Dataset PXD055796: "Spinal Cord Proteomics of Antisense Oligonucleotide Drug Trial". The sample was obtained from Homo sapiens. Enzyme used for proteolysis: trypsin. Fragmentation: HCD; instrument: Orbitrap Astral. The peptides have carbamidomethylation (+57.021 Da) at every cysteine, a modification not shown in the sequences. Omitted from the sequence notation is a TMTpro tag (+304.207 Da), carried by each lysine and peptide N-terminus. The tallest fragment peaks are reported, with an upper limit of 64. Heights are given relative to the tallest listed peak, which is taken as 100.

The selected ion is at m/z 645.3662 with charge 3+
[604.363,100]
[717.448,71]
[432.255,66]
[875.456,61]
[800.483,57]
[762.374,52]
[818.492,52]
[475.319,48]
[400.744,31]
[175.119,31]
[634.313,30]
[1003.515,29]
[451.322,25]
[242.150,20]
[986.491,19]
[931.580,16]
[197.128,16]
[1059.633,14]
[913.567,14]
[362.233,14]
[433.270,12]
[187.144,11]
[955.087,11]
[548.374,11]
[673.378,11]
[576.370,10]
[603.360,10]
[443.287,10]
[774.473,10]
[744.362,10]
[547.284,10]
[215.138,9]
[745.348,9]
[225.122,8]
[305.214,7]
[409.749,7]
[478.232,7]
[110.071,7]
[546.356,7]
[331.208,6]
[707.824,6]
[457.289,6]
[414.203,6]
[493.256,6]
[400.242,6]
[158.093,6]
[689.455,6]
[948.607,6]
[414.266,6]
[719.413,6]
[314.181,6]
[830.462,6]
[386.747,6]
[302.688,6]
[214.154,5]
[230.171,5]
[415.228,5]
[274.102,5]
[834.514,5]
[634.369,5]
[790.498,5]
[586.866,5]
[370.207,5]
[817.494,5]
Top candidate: GIELTLQIQSDTGVR 99%
PTMs: only the fixed ones; Chemical formula: C77[13C]7H145N21[15N]2O28; Precursor error: -1.9 ppm; Matched intensity: 77%; Backbone bonds with an ion: 13 of 14; Taxon: Homo sapiens; Observed mass: 1933.077 Da; Residues the ladder does not order: G13-V14
Ion assignments: 158.093: y1-NH3, 175.119: y1, 187.144: int. LT-CO, 197.128: int. LT-H2O, 214.154: int. LQ-CO, 215.138: int. LT, 242.150: int. LQ, 274.102: int. DTG, 305.214: tag ion, 314.181: y3-NH3, 331.208: y3, 362.233: b1, 370.207: int. QIQ, 415.228: y4-NH3, 432.255: y4, 475.319: b2, 493.256: y9-H2O²⁺, 547.284: y5, 576.370: a3, 604.363: b3, 634.313: y6, 689.455: a4, 717.448: b4, 744.362: y7-H2O, 745.348: y7-NH3, 762.374: y7, 790.498: a5, 800.483: b5-H2O, 818.492: b5, 875.456: y8, 913.567: b6-H2O, 931.580: b6, 986.491: y9-NH3, 1003.515: y9, 1059.633: b7